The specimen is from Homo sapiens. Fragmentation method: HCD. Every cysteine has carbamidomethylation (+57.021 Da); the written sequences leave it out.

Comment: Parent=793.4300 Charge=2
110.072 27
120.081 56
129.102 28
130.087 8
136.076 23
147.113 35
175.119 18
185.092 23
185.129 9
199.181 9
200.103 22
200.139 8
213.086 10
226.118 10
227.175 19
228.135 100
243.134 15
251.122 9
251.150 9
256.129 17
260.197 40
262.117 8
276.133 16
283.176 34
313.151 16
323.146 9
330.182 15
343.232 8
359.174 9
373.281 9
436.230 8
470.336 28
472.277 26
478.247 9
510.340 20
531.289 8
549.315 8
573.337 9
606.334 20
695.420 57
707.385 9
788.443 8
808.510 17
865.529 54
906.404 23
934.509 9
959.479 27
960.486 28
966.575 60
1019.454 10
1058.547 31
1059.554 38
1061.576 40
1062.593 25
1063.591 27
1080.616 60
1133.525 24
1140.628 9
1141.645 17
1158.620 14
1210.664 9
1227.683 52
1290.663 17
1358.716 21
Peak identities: 147.113: y1 +K; 260.197: y2 +L; 373.281: y3 +I; 510.340: y4 +H; 695.420: y6 +GQ; 808.510: y7 +I; 865.529: y8 +G; 966.575: y9 +T; 1080.616: y10 +N; 1227.683: y11 +F; 1358.716: y12 +M; 228.135: b3 +GGL; 359.174: b4 +M; 129.102: y1-H2O; 130.087: y1-NH3; 1063.591: y10-NH3; 1210.664: y11-NH3; 200.139: a3; 199.181: internal IL-CO; 227.175: internal IL; 251.150: internal HI; 262.117: internal FN; 323.146: internal GQH; 436.230: internal IGQH; 110.072: Imm-H; 120.081: Imm-F
Best candidate: GGLMFNTGIGQHILK
Probability correct: 99%
Elemental formula: C71H116N20O19S; Precursor mass error: +0.5 ppm; Share of listed intensity explained: 53%; Bond coverage: 11 of 14; Observed mass: 1584.845 Da; Stretches of unproven order: G1-L3, G10-Q11